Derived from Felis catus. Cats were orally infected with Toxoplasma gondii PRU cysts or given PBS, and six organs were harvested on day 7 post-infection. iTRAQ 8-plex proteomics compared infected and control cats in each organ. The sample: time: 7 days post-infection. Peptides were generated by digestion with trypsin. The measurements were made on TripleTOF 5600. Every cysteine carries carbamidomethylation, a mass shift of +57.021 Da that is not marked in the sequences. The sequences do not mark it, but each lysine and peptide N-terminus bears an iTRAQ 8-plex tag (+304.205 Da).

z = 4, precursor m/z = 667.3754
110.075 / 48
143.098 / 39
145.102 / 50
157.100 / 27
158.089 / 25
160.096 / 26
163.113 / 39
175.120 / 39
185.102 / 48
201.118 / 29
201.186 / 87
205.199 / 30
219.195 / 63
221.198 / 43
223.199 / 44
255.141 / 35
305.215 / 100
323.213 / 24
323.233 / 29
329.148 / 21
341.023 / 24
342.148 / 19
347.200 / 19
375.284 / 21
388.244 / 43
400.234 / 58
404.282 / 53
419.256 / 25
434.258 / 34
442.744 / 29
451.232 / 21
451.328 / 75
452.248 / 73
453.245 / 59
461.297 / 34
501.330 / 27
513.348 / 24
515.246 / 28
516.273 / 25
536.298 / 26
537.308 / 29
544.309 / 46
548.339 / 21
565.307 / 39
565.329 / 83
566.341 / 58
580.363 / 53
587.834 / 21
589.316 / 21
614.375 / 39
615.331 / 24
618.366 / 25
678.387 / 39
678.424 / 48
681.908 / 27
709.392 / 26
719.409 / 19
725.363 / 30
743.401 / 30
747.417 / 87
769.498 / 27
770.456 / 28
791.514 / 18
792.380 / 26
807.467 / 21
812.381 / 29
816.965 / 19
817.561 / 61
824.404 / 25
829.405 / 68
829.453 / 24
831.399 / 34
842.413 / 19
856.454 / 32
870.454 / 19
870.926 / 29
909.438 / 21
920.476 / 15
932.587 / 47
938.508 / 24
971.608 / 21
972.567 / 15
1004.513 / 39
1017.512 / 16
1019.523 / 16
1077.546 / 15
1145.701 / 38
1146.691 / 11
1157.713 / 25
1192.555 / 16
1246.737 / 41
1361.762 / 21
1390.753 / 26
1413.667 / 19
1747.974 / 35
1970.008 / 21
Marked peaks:
175.120,y1
817.561,y4
932.587,y5
1145.701,y7
1246.737,y8
816.965,y12 2+
938.508,y14 2+
452.248,b1
565.329,b2
678.424,b3
791.514,b4
305.215,cleaved tag
Proposed sequence: M[+15.9949]ILIQDGSQNTNVDKPLR
How sure: fairly high, 90%
Alternatives: nothing close
Mods: oxidation on M1
Mass error: +1.6 ppm
Bond coverage: 10 of 17
Source protein: K Homology domain-containing protein (KHSRP, A0ABI8ASL3)
Order not shown by the fragments: Q5-D6, G7-N10, N12-V13, K15-L17